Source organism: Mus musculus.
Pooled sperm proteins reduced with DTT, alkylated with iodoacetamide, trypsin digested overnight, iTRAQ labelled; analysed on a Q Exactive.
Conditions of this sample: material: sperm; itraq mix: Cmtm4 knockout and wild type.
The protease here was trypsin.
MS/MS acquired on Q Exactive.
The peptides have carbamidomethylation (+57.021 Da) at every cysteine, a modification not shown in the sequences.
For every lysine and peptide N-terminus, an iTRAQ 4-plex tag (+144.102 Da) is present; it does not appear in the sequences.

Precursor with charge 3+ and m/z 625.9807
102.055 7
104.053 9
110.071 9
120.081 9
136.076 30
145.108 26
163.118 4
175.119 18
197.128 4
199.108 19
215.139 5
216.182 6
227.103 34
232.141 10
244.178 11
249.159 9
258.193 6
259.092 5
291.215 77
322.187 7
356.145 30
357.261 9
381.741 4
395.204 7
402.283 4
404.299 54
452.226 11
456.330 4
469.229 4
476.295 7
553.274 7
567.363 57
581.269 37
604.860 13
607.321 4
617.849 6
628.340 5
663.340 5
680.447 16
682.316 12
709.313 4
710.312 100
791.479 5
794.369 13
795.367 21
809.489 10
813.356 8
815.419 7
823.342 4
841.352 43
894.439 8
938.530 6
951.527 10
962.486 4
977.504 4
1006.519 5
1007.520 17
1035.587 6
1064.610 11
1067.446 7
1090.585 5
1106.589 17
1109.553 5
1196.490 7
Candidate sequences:
  SYGEEMPEEIYLK (0.99)
Chemical formula: C79[13C]6H130N16[15N]2O27S
Calculated monoisotopic mass: 1874.9216 Da
Explained intensity: 70%
Bonds covered: 12 of 12
Protein: Dynein axonemal heavy chain 17 (Dnah17, Q69Z23)
Residues the ladder does not order: none
Fragment annotation:
m/z 710.312: b5
m/z 291.215: y1
m/z 567.363: y3
m/z 404.299: y2
m/z 841.352: b6
m/z 581.269: b4
m/z 227.103: internal PE
m/z 356.145: internal PEE
m/z 136.076: immonium Y
m/z 145.108: cleaved tag
m/z 199.108: internal PE-CO
m/z 680.447: y4
m/z 682.316: a5
m/z 452.226: b3
m/z 809.489: y5
m/z 232.141: b1
m/z 104.053: immonium M
m/z 813.356: a6
m/z 553.274: a4
m/z 395.204: b2
m/z 102.055: immonium E
m/z 1067.446: b8
m/z 1196.490: b9
m/z 938.530: y6
m/z 1035.587: y7
m/z 259.092: internal EE
m/z 791.479: y5-H2O
m/z 823.342: b6-H2O
m/z 469.229: internal PEEI